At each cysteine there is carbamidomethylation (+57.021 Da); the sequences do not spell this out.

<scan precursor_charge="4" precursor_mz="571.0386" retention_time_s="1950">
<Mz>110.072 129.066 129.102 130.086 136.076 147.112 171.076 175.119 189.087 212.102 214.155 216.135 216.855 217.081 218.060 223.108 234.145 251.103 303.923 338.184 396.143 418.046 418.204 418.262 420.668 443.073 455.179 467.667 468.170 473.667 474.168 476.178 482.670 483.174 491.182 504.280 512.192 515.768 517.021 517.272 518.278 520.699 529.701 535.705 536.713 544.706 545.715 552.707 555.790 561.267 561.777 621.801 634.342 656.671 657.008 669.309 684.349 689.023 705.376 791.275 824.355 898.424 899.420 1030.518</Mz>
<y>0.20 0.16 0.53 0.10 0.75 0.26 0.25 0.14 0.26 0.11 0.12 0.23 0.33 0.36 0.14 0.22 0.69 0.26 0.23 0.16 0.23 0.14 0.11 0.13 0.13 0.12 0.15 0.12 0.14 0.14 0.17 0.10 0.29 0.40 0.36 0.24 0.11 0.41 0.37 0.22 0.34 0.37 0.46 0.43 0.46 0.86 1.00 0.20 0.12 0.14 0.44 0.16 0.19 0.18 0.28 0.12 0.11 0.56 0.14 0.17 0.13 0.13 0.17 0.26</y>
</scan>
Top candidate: TDPPKTHVTHHPGSEGDVTLR (60%); other (40%)
Neutral mass: 2280.125 Da
Ion assignments: 689.023 is y19+++, 515.768 is y10++, 517.021 is y19++++, 217.081 is b2, 657.008 is y18+++ isotope, 1030.518 is y10, 189.087 is a2, 517.272 is y19++++ isotope, 110.072 is immonium H, 656.671 is y18+++, 175.119 is y1

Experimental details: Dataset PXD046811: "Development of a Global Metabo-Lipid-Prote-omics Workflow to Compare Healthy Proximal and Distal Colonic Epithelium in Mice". The biological source of the sample is Mus musculus. Sample conditions: genotype: wild type; health: healthy. The sample was digested using trypsin. Spectra from Q Exactive HF-X, fragmentation method HCD.